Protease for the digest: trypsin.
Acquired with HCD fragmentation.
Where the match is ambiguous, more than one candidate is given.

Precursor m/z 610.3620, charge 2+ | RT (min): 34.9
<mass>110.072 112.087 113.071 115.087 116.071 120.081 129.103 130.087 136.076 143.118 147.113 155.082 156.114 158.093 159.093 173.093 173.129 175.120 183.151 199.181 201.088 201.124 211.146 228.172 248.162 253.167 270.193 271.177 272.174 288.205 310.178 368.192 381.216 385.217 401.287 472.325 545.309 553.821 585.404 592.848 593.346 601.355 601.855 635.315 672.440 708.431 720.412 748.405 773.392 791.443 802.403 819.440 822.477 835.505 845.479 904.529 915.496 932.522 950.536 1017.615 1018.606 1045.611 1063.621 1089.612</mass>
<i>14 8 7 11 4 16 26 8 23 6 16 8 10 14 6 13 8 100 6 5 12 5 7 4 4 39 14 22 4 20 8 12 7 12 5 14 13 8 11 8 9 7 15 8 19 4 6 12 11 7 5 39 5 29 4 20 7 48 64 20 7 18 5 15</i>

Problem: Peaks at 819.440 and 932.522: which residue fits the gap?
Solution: Taking the difference yields 113.082, in agreement with leucine or isoleucine (L/I), residue mass 113.084.

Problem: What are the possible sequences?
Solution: LRDYSIAIIR
Match confidence: almost certain

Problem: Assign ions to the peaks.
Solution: {"175.12": "y1", "288.21": "y2", "401.29": "y3", "472.33": "y4", "585.40": "y5", "672.44": "y6", "835.51": "y7", "950.54": "y8", "553.82": "y9++", "270.19": "b2", "385.22": "b3", "635.32": "b5", "748.41": "b6", "819.44": "b7", "932.52": "b8", "1045.61": "b9", "158.09": "y1-NH3", "271.18": "y2-NH3", "1089.61": "y9-NH3", "545.31": "y9-NH3++", "253.17": "b2-NH3", "368.19": "b3-NH3", "802.40": "b7-NH3", "915.50": "b8-NH3", "791.44": "a7", "904.53": "a8", "1017.62": "a9", "601.36": "p-H2O++", "601.86": "p-NH3++", "173.13": "SI-CO internal", "201.12": "SI internal", "112.09": "Imm-R-NH3", "136.08": "Imm-Y"}

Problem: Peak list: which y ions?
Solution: y1, y2, y3, y4, y5, y6, y7, y8 and y9.

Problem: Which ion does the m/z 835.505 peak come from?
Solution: m/z 835.505 corresponds to y7, i.e. the last 7 residues (YSIAIIR), charge 1+.